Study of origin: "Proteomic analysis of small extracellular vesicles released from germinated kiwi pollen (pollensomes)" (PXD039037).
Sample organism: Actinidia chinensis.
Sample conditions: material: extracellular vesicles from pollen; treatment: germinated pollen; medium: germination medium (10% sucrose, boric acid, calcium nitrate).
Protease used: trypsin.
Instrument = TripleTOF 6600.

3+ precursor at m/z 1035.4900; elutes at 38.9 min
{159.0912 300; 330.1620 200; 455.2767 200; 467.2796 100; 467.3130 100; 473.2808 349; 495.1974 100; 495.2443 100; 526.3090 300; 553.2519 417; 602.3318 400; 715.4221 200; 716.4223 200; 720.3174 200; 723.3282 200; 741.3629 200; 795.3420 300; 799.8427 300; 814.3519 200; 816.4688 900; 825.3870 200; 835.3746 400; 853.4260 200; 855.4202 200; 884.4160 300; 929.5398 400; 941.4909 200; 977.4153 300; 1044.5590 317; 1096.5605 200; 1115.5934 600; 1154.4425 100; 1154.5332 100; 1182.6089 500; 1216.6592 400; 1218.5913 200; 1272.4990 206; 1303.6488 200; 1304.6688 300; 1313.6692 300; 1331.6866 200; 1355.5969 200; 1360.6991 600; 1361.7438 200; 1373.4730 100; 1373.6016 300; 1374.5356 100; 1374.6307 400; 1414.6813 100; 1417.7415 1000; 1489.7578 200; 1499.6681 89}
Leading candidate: MVAHNPSFC[+57.0215]DITWGAGGSTADLTLEIANR
How sure: 0.90
Lower-ranked matches: n/a
Elemental formula: C133H206N38O44S2; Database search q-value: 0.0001; Source protein: Methylenetetrahydrofolate reductase (CEY00_Acc00387, A0A2R6S0G5); Protein positions: 47-75; Protein's organism: Actinidia chinensis
Fragment ions:
473.2808,y4
602.3318,y5
715.4221,y6
816.4688,y7
929.5398,y8
1044.5590,y9
1115.5934,y10
1216.6592,y11
1360.6991,y13
1417.7415,y14
553.2519,b5
884.4160,b8
1373.6016,b12
455.2767,y4-H2O
720.3174,b7-NH3
1355.5969,b12-H2O
799.8427,b14-H2O^2+
835.3746,b15-H2O^2+
159.0912,immonium W